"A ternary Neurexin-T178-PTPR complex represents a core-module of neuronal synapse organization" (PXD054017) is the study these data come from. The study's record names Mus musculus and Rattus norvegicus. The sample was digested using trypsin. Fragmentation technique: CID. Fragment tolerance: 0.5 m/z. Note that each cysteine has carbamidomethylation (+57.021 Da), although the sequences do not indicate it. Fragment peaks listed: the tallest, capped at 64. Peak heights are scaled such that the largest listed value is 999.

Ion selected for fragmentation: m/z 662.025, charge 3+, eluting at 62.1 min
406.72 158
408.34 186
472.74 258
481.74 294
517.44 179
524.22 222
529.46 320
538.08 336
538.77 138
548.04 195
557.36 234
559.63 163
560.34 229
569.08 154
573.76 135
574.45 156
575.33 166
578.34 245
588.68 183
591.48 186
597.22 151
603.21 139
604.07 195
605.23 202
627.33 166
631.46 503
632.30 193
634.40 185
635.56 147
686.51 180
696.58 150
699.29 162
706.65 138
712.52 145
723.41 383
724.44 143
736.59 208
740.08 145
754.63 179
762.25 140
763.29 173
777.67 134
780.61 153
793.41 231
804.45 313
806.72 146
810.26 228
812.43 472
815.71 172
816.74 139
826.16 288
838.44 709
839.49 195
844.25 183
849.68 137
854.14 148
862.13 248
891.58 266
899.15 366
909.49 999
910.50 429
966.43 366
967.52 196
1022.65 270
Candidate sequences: {"K[Formyl]HQVLEQALADYAQTIK": "45%", "[Formyl]-KHQVLEQALADYAQTIK": "30%"}
Observed mass: 1983.053 Da
Annotated peaks, taking the likeliest candidate:
406.72 158 unassigned
408.34 186 unassigned
472.74 258 unassigned
481.74 294 b8^2
517.44 179 unassigned
524.22 222 unassigned
529.46 320 b9-H2O^2
538.08 336 unassigned
538.77 138 unassigned
548.04 195 unassigned
557.36 234 unassigned
559.63 163 unassigned
560.34 229 y5
569.08 154 unassigned
573.76 135 b10^2
574.45 156 unassigned
575.33 166 unassigned
578.34 245 unassigned
588.68 183 unassigned
591.48 186 unassigned
597.22 151 unassigned
603.21 139 unassigned
604.07 195 unassigned
605.23 202 unassigned
627.33 166 unassigned
631.46 503 b11^2
632.30 193 unassigned
634.40 185 b5
635.56 147 unassigned
686.51 180 unassigned
696.58 150 unassigned
699.29 162 unassigned
706.65 138 unassigned
712.52 145 unassigned
723.41 383 y6
724.44 143 y6 M+1
736.59 208 unassigned
740.08 145 unassigned
754.63 179 unassigned
762.25 140 unassigned
763.29 173 unassigned
777.67 134 unassigned
780.61 153 unassigned
793.41 231 unassigned
804.45 313 unassigned
806.72 146 unassigned
810.26 228 unassigned
812.43 472 b14^2
815.71 172 unassigned
816.74 139 unassigned
826.16 288 unassigned
838.44 709 y7
839.49 195 y7 M+1
844.25 183 unassigned
849.68 137 unassigned
854.14 148 unassigned
862.13 248 unassigned
891.58 266 b7
899.15 366 unassigned
909.49 999 y8
910.50 429 y8 M+1
966.43 366 unassigned
967.52 196 unassigned
1022.65 270 y9